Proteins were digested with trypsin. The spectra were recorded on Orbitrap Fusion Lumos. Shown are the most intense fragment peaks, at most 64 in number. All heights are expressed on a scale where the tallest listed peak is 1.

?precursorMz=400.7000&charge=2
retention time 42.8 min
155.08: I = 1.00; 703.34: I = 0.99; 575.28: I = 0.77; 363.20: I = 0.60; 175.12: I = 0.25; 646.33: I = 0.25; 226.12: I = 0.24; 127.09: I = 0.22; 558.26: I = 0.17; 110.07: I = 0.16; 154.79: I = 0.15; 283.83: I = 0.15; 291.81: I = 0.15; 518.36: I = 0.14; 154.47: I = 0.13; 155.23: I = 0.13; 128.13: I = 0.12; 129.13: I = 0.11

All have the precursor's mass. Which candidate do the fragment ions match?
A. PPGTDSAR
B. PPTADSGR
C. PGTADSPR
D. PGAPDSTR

Result: D, PGAPDSTR. Ion matches (b and y): 2 for A, 2 for B, 4 for C and 7 for D.

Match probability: 99%
Matched peaks: 127.09 -> a2, 155.08 -> b2, 175.12 -> y1, 226.12 -> b3, 363.20 -> y3, 558.26 -> y5-17, 575.28 -> y5, 646.33 -> y6, 703.34 -> y7